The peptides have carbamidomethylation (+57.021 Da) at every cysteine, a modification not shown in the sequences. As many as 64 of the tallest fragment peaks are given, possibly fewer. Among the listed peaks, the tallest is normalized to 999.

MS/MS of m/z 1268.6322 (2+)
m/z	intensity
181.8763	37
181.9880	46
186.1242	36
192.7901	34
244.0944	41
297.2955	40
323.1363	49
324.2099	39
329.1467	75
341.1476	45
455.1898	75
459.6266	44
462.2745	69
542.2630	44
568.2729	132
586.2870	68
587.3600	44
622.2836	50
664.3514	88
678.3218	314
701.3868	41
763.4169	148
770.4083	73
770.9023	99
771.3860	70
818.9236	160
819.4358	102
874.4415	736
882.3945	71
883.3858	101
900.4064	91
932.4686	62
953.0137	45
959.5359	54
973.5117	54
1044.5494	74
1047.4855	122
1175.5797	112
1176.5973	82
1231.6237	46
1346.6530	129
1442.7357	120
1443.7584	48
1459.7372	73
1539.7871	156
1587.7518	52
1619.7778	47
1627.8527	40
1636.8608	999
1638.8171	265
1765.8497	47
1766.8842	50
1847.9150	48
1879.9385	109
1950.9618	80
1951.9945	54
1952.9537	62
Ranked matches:
- ETQNLANEPPPGIMAVPVPENYR, good
PTMs: none; Elemental formula: C111H174N30O36S; Theoretical neutral mass: 2535.2428 Da; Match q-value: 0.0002
What each peak is:
int(NE)	244.0944
b3-H2O	341.1476
b4-H2O	455.1898
int(PPPGI)	462.2745
b5-H2O	568.2729
b5	586.2870
y12-H2O(2+)	664.3514
y5	678.3218
y14(2+)	770.4083
y15(2+)	818.9236
y7	874.4415
b8-H2O	882.3945
b8-NH3	883.3858
b8	900.4064
y8	973.5117
y9	1044.5494
y10	1175.5797
y13	1442.7357
y14	1539.7871
y15	1636.8608
y17	1879.9385
y18	1950.9618

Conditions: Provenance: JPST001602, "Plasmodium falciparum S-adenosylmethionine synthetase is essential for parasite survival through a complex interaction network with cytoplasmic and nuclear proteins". Sample conditions: organism: Plasmodium falciparum; strain: NF54; extract: streptavidin pull-down of biotinylated proteins; method: nanoLC-MS/MS Orbitrap Exploris 480 DDA positive mode. The digestion used trypsin. Peptides were fragmented with HCD.